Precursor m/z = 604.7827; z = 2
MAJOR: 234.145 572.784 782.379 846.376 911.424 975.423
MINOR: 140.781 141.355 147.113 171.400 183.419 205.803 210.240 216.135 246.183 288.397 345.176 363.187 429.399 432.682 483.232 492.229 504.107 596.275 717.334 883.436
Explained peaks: {"147.113": "y(1) +K", "234.145": "y(2) +S", "363.187": "y(3) +E", "492.229": "y(4) +E", "717.334": "b(6)", "846.376": "b(7) +E", "975.423": "b(8) +E", "216.135": "y(2)-H2O", "345.176": "y(3)-H2O", "483.232": "b(4)-CH4SO", "782.379": "b(7)-CH4SO", "911.424": "b(8)-CH4SO", "572.784": "prec-CH4SO^2+"}
Assignment: RM[Oxidation]NEVAEESK (90%)
Modifications: oxidation on M2 | Chemical formula: C47H81N15O20S | Calculated mass: 1207.5503 Da | Precursor error: +0.5 ppm | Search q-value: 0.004 | Observed mass: 1207.551 Da | Stretches of unproven order: R1-A6

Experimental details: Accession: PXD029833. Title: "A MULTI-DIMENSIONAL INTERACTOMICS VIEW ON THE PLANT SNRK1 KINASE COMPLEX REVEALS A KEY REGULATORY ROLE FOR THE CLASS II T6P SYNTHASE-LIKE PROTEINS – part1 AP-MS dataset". Sample from Arabidopsis thaliana. Cleaved with trypsin.